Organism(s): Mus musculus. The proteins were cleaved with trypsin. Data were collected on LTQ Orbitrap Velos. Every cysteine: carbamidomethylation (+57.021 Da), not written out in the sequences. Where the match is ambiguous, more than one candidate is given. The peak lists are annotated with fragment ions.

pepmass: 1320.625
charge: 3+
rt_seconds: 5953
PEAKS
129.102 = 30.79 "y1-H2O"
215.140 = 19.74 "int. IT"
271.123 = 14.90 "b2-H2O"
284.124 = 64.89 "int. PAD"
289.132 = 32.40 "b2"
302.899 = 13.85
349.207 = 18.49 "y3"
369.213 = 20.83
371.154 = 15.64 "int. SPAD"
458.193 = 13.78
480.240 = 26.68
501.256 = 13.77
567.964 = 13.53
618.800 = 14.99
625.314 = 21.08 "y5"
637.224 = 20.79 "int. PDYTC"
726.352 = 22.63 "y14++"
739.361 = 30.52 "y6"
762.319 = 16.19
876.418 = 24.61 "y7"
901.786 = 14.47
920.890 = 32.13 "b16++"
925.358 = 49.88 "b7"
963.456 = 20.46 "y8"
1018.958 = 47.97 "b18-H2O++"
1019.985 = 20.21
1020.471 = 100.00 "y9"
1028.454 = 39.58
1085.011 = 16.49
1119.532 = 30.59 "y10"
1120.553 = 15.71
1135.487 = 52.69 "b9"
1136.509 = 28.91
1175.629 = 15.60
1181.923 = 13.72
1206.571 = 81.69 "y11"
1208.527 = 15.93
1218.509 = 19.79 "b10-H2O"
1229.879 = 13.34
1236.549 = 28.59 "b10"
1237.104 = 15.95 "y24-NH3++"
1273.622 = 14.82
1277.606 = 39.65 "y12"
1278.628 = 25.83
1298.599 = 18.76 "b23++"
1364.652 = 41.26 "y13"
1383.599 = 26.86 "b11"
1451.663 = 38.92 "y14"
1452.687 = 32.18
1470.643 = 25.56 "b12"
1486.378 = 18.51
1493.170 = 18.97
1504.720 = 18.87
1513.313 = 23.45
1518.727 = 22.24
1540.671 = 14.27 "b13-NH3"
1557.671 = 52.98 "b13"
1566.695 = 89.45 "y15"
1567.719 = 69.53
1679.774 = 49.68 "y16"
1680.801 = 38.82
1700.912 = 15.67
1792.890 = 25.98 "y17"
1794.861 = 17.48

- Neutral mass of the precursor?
  (m/z − 1.00728) × 3 = 3958.853 Da.

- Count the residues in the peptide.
  The peptide has 36 residues.

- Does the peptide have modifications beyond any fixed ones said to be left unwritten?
  No, none to report.

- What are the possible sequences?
  KCPDYTCPITFSSPADITILLDSSASVGSHNFETTK
Confidence: high, 99%
Other candidates: none close

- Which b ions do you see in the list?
  b2, b7, b9, b10, b11, b12, b13, b16 and b23.

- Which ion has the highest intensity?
  At m/z 1020.471: y9, corresponding to the last 9 residues (GSHNFETTK), charge 1+.

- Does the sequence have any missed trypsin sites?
  1 skipped, after K1.

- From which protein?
  Collagen alpha-1(VI) chain (Col6a1, Q04857), residues 811 to 846.